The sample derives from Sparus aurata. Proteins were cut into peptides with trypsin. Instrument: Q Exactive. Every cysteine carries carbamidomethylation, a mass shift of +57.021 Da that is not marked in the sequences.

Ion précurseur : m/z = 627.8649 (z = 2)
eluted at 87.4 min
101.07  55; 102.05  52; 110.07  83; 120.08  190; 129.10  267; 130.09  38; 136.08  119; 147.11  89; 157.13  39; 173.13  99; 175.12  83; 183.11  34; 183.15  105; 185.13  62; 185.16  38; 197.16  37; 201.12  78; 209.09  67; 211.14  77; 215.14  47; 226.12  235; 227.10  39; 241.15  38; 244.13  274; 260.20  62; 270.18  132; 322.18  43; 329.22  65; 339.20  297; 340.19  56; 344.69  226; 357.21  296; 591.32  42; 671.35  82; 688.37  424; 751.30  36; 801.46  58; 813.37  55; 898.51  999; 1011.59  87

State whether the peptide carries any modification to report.
Modifications to report: none.

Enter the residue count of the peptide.
11 residues long.

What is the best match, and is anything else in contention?
DKLPIPPAFTR
Estimated confidence: confident, 99%

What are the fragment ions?
immonium F: 120.08
y(1): 175.12
internal-LP-CO: 183.15
internal-LP: 211.14
b(2)-H2O: 226.12
b(2)-NH3: 227.10
b(2): 244.13
a(3): 329.22
b(3)-H2O: 339.20
b(3)-NH3: 340.19
y(6)²⁺: 344.69
b(3): 357.21
y(5): 591.32
y(6)-NH3: 671.35
y(6): 688.37
y(7): 801.46
y(8): 898.51
y(9): 1011.59

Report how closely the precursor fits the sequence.
The expected m/z is 627.8639, making the error +1.6 ppm.